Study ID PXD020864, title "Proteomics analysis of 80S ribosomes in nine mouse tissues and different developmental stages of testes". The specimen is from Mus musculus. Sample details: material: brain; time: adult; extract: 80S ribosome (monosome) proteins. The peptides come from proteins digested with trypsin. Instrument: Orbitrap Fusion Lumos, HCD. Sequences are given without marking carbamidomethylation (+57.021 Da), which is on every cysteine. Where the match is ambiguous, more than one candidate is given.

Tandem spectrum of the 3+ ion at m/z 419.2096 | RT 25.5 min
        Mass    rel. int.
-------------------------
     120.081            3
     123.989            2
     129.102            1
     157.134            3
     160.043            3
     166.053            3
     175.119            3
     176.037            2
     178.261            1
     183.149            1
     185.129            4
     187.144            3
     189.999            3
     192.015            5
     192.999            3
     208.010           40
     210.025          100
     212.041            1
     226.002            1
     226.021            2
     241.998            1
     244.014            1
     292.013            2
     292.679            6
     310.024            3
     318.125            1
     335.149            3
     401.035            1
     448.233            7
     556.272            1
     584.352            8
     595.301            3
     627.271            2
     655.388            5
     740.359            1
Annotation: 120.081 [Imm-F], 175.119 [y1], 318.125 [y2-NH3], 335.149 [y2], 448.233 [y3], 556.272 [b6-H2O], 595.301 [y4]
Plausible peptides:
- KETGASSFLCR	fairly confident
Explained intensity: 9% | Bond coverage: 4 of 10 | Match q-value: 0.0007 | Precursor neutral mass: 1254.607 Da